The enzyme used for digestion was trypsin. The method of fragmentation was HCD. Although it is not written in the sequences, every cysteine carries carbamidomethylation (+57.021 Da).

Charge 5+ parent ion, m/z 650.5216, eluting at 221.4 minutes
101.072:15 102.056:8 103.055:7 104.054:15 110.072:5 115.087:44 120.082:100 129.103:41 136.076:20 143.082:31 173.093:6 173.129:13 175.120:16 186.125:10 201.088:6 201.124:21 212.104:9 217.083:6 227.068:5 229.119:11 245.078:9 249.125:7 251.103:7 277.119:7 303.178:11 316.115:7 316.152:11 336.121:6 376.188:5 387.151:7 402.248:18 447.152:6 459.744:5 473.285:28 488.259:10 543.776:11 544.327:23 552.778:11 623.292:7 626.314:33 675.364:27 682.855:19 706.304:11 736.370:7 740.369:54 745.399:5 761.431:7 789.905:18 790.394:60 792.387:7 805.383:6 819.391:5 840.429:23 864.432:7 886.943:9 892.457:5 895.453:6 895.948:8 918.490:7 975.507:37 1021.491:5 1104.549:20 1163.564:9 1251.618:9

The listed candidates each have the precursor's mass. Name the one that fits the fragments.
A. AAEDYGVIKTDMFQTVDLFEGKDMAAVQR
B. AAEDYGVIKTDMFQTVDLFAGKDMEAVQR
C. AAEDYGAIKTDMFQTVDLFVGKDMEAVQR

AAEDYGVIKTDMFQTVDLFEGKDMAAVQR, labeled A. b and y ions that find a matching peak: 24 for A, 17 for B and 6 for C.

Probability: 99%
Marked peaks:
101.072 → Q immonium
102.056 → E immonium
104.054 → M immonium
115.087 → a2
120.082 → F immonium
136.076 → Y immonium
143.082 → b2
173.093 → int. AE-CO
173.129 → int. TV-CO
175.120 → y1
186.125 → int. GK
201.088 → int. AE
201.124 → int. TV
217.083 → int. TD
227.068 → int. ED-H2O
229.119 → int. DL
245.078 → int. ED
249.125 → int. FE-CO
277.119 → int. FE
303.178 → y2
316.115 → int. AED
316.152 → int. TVD
336.121 → int. DYG
376.188 → int. DLF
387.151 → b4
402.248 → y3
459.744 → y8^2+
473.285 → y4
488.259 → y9^2+
543.776 → y10-H2O^2+
544.327 → y5
552.778 → y10^2+
626.314 → y11^2+
675.364 → y6
682.855 → y12^2+
706.304 → b7
740.369 → y13^2+
789.905 → y14^2+
790.394 → y7
819.391 → b8
840.429 → y15^2+
895.453 → y16-H2O^2+
895.948 → y16-NH3^2+
918.490 → y8
975.507 → y9
1104.549 → y10
1163.564 → b11
1251.618 → y11